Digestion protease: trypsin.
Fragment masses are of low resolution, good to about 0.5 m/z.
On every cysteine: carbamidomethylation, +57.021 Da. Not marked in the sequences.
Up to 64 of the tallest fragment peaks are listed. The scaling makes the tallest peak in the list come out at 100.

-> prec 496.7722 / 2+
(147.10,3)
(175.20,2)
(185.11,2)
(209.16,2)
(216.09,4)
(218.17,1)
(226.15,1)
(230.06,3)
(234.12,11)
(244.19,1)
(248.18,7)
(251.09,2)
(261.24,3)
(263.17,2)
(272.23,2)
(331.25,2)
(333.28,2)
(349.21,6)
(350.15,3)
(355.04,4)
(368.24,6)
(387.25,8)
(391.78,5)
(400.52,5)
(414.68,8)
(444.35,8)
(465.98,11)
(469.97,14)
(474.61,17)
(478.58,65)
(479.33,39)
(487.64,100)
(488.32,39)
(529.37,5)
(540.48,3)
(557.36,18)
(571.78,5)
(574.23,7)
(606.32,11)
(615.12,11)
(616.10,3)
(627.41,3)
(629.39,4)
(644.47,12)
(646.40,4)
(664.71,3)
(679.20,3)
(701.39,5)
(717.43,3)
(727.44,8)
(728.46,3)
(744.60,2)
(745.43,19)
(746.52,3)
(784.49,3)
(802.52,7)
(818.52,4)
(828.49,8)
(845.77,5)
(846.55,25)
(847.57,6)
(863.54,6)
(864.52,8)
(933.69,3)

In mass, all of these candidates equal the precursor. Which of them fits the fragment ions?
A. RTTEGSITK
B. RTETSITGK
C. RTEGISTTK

Option C. b and y ions with a match: 7 for A, 8 for B and 12 for C.

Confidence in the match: 99%
Peak annotations: precursor-H2O++ at 487.64; b8+ at 846.55; b7+ at 745.43; b5+ at 557.36; b6+ at 644.47; y6+ at 606.32; b7-H2O+ at 727.44; b4+ at 444.35; b8-H2O+ at 828.49; b3+ at 387.25; y2+ at 248.18; b8+ iso1 at 847.57; y7++ at 368.24; y3+ at 349.21; a5+ at 529.37; b6-NH3+ at 627.41; b7+ iso1 at 746.52; y1+ at 147.10; y3-H2O+ at 331.25